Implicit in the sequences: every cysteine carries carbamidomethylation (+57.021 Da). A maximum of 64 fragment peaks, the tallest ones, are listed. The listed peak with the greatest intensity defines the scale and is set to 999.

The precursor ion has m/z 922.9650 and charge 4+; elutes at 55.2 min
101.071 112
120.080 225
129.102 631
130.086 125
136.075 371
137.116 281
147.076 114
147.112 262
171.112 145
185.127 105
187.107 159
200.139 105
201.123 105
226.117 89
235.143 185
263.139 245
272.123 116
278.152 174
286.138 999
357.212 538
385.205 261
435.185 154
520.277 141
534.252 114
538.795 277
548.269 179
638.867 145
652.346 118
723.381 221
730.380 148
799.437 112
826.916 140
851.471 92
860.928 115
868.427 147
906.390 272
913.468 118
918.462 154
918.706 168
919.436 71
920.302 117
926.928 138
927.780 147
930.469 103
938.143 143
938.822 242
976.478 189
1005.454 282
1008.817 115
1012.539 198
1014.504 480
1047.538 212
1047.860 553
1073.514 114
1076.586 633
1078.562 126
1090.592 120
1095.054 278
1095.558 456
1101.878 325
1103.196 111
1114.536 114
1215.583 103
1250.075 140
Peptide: LGDVYVNDAFGTAHRAHSSMVGVNLPQKAGGFLMK as its M+1 isotope
Est. probability: 75%
Other possibilities: LGDVYVN(deam)DAFGTAHRAHSSMVGVNLPQKAGGFLMK (5%); LGDVYVNDAFGTAHRAHSSMVGVN(deam)LPQKAGGFLMK (5%)
Protein match: Phosphoglycerate kinase 1 (PGK1, P00558)
Location: 157-191
Taxon: Homo sapiens
Neutral mass: 3687.831 Da (M+1 peak)
Labelled peaks, taking the likeliest candidate:
101.071 112 Imm-Q
120.080 225 Imm-F
129.102 631 y1-H2O
130.086 125 y1-NH3
136.075 371 Imm-Y
137.116 281 ?
147.076 114 ?
147.112 262 y1
171.112 145 b2
185.127 105 ?
187.107 159 ?
200.139 105 internal KA
201.123 105 ?
226.117 89 internal PQ
235.143 185 internal VY-CO
263.139 245 internal VY
272.123 116 internal GDV
278.152 174 y2
286.138 999 b3
357.212 538 a4
385.205 261 b4
435.185 154 internal GDVY
520.277 141 a5
534.252 114 ?
538.795 277 y10++
548.269 179 b5
638.867 145 ?
652.346 118 y6
723.381 221 y7
730.380 148 ?
799.437 112 ?
826.916 140 ?
851.471 92 y8
860.928 115 ?
868.427 147 ?
906.390 272 ?
913.468 118 ?
918.462 154 parent-NH3++++
918.706 168 parent-NH3++++ M+1
919.436 71 ?
920.302 117 ?
926.928 138 ?
927.780 147 ?
930.469 103 ?
938.143 143 y27+++
938.822 242 ?
976.478 189 y28+++
1005.454 282 ?
1008.817 115 ?
1012.539 198 ?
1014.504 480 y29+++
1047.538 212 y30+++
1047.860 553 ?
1073.514 114 ?
1076.586 633 y10
1078.562 126 ?
1090.592 120 ?
1095.054 278 ?
1095.558 456 ?
1101.878 325 y31+++
1103.196 111 ?
1114.536 114 ?
1215.583 103 ?
1250.075 140 b24++

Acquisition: Source organism: Homo sapiens. Recorded for this sample: material: cell lysate; method: SILAC, Q Exactive; silac pair: MCF-10A vs MCF-7. Digestion of the proteins employed trypsin. Tandem mass spectra were obtained by HCD.